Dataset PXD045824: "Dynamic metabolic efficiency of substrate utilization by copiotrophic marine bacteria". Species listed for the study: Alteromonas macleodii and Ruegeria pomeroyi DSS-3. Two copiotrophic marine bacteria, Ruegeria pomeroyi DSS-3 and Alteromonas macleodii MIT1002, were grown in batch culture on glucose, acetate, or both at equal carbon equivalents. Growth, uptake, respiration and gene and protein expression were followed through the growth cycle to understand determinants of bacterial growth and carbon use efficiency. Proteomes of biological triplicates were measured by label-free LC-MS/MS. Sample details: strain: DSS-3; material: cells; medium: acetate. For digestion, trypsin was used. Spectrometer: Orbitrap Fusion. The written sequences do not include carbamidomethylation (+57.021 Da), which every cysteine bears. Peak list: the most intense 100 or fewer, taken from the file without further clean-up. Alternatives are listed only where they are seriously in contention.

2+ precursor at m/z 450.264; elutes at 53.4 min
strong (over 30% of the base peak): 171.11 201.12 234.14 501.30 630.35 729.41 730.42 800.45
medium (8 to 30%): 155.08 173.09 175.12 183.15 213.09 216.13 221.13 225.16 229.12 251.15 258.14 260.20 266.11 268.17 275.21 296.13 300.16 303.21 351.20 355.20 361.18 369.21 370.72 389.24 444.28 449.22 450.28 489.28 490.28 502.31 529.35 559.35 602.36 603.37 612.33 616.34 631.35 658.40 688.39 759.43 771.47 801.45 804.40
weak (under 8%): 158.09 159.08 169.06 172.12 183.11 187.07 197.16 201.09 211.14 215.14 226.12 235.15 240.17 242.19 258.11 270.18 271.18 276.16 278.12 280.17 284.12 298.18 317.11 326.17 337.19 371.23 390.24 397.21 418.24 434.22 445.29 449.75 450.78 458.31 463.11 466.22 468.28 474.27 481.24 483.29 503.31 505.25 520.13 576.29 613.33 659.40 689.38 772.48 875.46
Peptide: VAVEGPLSK
Confidence: very high
PTMs: none; Molecular formula: C40H70N10O13; Calculated mass: 898.5124 Da; Share of listed intensity explained: 60%; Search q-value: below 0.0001; Protein: Methyltransferase, putative (SPO3655, Q5LMA8); Location: 115-123; Protein's organism: Ruegeria pomeroyi; Measured neutral mass: 898.513 Da
Fragment matches:
int. GP: 155.08
int. EG-CO: 159.08
int. EG-H2O: 169.06
b2: 171.11
b2 M+1: 172.12
int. LS-H2O: 183.11
int. PL-CO: 183.15
int. EG: 187.07
int. LS: 201.12
int. PL: 211.14
y2-H2O: 216.13
int. VE: 229.12
y2: 234.14
y2 M+1: 235.15
a3: 242.19
int. EGP-H2O: 266.11
int. GPL: 268.17
b3: 270.18
int. PLS-H2O: 280.17
int. EGP: 284.12
int. PLS: 298.18
int. AVE: 300.16
int. GPLS: 355.20
int. EGPL: 397.21
y4: 444.28
y4 M+1: 445.29
y5-H2O: 483.29
y5: 501.30
y5 M+1: 502.31
y5 M+2: 503.31
y6-H2O: 612.33
y6-H2O M+1: 613.33
y6: 630.35
y6 M+1: 631.35
y7: 729.41
y7 M+1: 730.42
y8: 800.45
y8 M+1: 801.45
Likely also present: KLEAGILR/2 at m/z 450.29, with y1 175.12, b3 371.23, y4 458.31, y5 529.35, y7 771.47